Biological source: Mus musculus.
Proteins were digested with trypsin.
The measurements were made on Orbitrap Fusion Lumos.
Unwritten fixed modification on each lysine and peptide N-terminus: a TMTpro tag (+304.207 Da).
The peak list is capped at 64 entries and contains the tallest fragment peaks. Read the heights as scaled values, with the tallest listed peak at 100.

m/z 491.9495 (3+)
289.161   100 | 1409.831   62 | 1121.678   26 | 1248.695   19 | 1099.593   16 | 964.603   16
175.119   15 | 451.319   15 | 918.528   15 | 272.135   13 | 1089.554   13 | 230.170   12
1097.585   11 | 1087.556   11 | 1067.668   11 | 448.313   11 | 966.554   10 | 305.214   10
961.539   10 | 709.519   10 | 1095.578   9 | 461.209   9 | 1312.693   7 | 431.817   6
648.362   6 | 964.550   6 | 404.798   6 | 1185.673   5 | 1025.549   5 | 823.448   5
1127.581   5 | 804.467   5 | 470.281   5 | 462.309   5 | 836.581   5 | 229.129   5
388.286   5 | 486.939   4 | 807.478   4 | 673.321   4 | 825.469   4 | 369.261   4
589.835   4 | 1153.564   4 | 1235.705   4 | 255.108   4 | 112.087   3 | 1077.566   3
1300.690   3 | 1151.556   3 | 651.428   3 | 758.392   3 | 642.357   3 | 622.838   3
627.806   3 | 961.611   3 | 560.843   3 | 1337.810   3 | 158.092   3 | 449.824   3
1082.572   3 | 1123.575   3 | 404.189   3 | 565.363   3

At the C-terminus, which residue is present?
It is arginine (R).

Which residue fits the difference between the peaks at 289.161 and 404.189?
The gap amounts to 115.028; the matching residue is aspartate (D) at residue mass 115.027.

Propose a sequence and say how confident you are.
KVSM[Oxidation]DNR
Probability: 99%
Alternative assignments: none

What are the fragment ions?
imm(R-NH3) at 112.087, y1-NH3 at 158.092, y1 at 175.119, y2-NH3 at 272.135, y2 at 289.161, intact tag at 305.214, b1 2+ at 369.261, y3 at 404.189, b3 2+ at 462.309, y6-CH4SO at 673.321, a1 at 709.519, b2 at 836.581, b5-CH4SO at 1121.678, b5 at 1185.673

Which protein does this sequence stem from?
eIF5-mimic protein 2 (Bzw1, Q9CQC6), residues 208 to 214.

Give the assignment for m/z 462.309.
The annotation at m/z 462.309 is b3 2+, which stands for the first 3 residues (KVS), charge 2+.

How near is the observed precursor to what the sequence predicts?
Error in ppm: 0.0 (calculated m/z 491.9495).

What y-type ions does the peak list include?
y1, y2 and y3.